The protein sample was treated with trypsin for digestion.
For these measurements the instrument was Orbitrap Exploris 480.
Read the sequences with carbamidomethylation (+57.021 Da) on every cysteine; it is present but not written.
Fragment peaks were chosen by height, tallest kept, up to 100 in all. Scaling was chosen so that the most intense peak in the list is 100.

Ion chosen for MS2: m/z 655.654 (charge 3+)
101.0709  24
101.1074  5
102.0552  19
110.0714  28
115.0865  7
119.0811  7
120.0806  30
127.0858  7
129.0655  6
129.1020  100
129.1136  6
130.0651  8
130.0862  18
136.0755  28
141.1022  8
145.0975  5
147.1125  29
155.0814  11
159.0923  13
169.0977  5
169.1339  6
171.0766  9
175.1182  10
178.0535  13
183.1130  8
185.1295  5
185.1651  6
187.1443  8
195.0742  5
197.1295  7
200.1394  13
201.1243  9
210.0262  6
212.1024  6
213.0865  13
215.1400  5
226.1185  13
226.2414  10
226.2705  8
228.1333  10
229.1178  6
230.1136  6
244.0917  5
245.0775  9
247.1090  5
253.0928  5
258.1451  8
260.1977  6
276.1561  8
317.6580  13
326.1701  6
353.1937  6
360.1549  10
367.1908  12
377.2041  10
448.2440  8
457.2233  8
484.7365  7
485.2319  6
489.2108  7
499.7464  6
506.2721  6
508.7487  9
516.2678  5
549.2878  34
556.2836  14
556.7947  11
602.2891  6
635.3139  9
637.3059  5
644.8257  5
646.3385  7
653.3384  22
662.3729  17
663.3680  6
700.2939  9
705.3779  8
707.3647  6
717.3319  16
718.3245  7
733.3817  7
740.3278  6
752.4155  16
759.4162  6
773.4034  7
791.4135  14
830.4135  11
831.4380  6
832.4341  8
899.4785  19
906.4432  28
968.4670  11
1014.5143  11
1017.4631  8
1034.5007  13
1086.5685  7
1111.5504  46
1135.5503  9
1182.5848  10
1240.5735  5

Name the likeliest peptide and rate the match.
VNQM[Oxidation]LDLTQDEITATEK - 99%

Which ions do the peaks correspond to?
129.1020 (y1-H2O); 549.2878 (y5); 147.1125 (y1); 906.4432 (y8); 101.0709 (imm(Q)); 102.0552 (imm(E)); 130.0862 (y1-NH3); 662.3729 (y6); 717.3319 (b6); 791.4135 (y7); 1034.5007 (y9); 830.4135 (b7); 377.2041 (y3); 508.7487 (y9-H2O²⁺); 700.2939 (b6-NH3); 1135.5503 (y10); 276.1561 (y2); 1017.4631 (y9-NH3); 258.1451 (y2-H2O); 448.2440 (y4); 773.4034 (y7-H2O); 489.2108 (b4); 602.2891 (b5); 101.1074 (imm(K))

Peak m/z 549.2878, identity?
m/z 549.2878 is identified as y5, representing the last 5 residues (TATEK), charge 1+.

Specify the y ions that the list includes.
y1, y2, y3, y4, y5, y6, y7, y8, y9 and y10.

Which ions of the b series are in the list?
b4, b5, b6 and b7.